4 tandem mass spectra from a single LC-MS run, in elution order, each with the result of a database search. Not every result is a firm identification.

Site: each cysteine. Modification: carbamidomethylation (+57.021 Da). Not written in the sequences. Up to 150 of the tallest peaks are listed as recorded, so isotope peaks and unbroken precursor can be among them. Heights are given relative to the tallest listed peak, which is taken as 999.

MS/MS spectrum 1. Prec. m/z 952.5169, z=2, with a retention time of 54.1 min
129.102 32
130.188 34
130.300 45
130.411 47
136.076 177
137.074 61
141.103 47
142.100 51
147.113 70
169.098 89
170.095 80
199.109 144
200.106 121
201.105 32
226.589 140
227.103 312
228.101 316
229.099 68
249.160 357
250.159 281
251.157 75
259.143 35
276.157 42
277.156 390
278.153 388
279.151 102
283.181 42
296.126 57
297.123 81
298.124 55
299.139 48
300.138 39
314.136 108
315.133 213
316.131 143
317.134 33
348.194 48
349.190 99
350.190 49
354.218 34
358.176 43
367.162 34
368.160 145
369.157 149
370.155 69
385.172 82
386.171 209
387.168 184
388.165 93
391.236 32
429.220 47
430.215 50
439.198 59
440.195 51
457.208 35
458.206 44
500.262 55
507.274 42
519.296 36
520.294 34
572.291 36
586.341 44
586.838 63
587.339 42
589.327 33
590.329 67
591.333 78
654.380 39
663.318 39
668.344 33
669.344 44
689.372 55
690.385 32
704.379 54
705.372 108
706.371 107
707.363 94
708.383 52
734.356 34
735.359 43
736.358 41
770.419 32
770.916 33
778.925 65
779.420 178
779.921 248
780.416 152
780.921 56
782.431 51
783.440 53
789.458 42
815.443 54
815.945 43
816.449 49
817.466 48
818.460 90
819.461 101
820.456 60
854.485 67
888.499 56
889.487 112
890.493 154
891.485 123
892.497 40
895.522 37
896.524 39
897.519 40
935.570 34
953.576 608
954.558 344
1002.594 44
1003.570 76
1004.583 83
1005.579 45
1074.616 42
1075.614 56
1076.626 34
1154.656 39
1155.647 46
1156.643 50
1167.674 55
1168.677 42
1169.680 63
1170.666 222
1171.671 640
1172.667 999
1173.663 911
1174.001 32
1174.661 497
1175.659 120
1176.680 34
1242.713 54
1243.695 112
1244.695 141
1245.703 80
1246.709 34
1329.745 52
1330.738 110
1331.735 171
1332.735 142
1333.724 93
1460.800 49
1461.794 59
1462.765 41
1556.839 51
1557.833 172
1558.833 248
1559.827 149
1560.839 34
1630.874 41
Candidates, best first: no reliable match
Neutral mass: 1903.019 Da

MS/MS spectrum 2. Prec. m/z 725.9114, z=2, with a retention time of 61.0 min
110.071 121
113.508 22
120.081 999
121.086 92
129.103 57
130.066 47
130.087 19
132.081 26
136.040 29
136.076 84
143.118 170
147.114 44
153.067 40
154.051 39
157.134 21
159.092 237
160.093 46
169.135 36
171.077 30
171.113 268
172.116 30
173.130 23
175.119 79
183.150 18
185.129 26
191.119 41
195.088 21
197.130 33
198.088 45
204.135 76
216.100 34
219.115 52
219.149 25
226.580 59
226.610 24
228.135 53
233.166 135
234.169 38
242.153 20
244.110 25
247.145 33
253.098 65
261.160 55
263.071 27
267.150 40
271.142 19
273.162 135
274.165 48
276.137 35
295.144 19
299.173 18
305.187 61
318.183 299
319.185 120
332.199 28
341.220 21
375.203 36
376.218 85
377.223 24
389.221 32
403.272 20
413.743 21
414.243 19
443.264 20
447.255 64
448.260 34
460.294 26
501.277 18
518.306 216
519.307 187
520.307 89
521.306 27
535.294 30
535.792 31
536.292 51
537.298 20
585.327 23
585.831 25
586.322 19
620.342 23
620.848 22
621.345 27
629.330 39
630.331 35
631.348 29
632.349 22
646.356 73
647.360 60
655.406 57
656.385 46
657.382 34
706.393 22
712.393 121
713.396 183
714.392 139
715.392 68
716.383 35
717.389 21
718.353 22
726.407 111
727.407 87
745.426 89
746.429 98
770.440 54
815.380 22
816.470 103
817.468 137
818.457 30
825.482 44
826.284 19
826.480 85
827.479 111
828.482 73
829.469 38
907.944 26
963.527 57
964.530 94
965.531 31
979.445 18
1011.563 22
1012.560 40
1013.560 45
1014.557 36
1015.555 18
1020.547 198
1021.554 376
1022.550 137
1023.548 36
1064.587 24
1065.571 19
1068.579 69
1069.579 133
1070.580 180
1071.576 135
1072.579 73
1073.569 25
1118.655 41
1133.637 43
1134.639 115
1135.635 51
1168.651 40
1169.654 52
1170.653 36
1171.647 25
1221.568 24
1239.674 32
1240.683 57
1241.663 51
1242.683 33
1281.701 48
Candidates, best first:
- VAFLGFAVQAAATGK - 99%
Modifications: none
Chemical formula: C68H107N17O18
Explained intensity: 33%
Cleavages seen: 12 of 14
Neutral mass: 1449.808 Da
Order taken from the database: V1-A2, Q9-A10
Annotation: Imm-F at 120.081, Imm-F M+1 at 121.086, y1-H2O at 129.103, y1-NH3 at 130.087, a2 at 143.118, y1 at 147.114, b2 at 171.113, b2 M+1 at 172.116, y2 at 204.135, internal QAA at 271.142, internal GFA at 276.137, internal AVQ at 299.173, y3 at 305.187, b3 at 318.183, b3 M+1 at 319.185, internal AFL at 332.199, internal GFAV at 375.203, y4 at 376.218, y4 M+1 at 377.223, internal AFLG at 389.221, y5 at 447.255, y5 M+1 at 448.260, y6-NH3 at 501.277, y7-NH3 at 629.330, y7 at 646.356, y7 M+1 at 647.360, b7 at 706.393, y8 at 745.426, y9 at 816.470, y10 at 963.527, y11 at 1020.547, y12 at 1133.637

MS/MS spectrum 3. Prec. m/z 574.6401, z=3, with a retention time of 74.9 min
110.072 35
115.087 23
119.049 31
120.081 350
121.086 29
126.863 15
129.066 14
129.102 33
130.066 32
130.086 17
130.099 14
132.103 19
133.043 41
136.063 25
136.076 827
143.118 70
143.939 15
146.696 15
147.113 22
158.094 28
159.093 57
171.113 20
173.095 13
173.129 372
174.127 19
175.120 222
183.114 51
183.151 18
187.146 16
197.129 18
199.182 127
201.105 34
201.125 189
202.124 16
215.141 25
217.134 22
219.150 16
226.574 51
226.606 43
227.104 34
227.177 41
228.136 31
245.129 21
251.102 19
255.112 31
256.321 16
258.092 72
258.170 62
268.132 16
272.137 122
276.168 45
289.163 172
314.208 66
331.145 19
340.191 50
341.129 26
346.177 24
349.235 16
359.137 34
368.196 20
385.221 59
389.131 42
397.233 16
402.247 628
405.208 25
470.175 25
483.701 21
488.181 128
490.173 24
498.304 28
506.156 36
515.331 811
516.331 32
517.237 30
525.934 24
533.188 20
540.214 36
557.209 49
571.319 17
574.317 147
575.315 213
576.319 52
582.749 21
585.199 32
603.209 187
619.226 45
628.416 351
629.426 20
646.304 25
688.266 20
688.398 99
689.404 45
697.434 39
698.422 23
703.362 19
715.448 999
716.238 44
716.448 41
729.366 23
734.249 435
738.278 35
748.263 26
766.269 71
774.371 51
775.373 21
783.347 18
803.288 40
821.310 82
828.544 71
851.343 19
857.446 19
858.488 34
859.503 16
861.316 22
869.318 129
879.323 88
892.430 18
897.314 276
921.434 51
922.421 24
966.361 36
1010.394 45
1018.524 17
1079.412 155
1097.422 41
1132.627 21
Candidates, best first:
- SLYPELCGILGLETR as its M+1 isotope - 40%
- other - 60%
Neutral mass: 1720.898 Da (M+1 peak)
Annotation: Imm-C(cam) at 133.043, Imm-Y at 136.076, y1-NH3 at 158.094, a2 at 173.129, y1 at 175.120, b2-H2O at 183.114, b2 at 201.125, y2 at 276.168, internal LCG at 331.145, b3-H2O at 346.177, y3 at 405.208, y6 at 688.398, y6 M+1 at 689.404, b6 at 703.362, y8 at 858.488, y9 at 1018.524

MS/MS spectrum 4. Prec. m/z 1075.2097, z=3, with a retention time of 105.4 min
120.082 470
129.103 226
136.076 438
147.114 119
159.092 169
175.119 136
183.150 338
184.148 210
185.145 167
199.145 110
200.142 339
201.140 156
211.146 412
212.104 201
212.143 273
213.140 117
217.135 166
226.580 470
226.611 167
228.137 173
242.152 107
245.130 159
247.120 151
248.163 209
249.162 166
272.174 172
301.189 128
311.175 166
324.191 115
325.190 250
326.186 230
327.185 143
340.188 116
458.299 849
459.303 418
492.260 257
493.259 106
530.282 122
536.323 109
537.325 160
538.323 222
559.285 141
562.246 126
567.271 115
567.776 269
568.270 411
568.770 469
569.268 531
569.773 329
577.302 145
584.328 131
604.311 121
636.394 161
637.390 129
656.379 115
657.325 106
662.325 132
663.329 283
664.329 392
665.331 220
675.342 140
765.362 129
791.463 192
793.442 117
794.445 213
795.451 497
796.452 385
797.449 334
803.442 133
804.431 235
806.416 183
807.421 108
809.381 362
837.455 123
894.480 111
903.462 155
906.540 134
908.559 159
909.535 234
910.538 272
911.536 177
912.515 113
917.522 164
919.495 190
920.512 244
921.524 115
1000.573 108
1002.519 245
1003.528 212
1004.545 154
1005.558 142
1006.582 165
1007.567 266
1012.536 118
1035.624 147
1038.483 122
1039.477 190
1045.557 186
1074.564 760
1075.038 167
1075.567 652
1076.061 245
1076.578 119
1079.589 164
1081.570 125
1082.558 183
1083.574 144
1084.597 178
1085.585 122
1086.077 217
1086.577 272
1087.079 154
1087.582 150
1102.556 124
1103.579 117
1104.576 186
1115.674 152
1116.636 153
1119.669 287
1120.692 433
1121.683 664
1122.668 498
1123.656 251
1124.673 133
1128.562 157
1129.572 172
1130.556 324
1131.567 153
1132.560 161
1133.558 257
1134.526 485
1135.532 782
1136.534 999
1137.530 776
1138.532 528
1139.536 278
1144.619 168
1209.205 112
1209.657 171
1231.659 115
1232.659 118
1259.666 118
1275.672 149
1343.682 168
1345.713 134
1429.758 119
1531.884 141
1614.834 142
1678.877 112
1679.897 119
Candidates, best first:
- VHDVSDGVPEGTMLGNPLEMVELFLEAAPR as its M+1 isotope - 75%
- other - 25%
Neutral mass: 3222.607 Da (M+1 peak)
Annotation: Imm-F at 120.082, y1 at 175.119, y2 at 272.174, y3-NH3 at 326.186, y6 at 656.379, y7 at 803.442, b8 at 809.381, y9 at 1045.557, y10 at 1144.619, y11 at 1275.672, y14 at 1614.834

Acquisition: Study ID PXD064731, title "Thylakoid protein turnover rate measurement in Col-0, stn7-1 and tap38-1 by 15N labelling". The sample was sourced from Arabidopsis thaliana. The study asks how state transitions affect thylakoid protein turnover in Arabidopsis. In vivo 15N labelling was used to measure turnover rates in wild type Col-0 and in stn7-1 and tap38-1 knockout mutants, which are locked in State I and State II respectively. Only two wild-type runs, at labelling time points T0 and T1, are present here. The sample: strain: Col-0; genotype: wild type; treatment: 15N metabolic labelling. Proteins were cut into peptides with trypsin. For these measurements the instrument was Orbitrap Exploris 240 and fragmentation was done by HCD.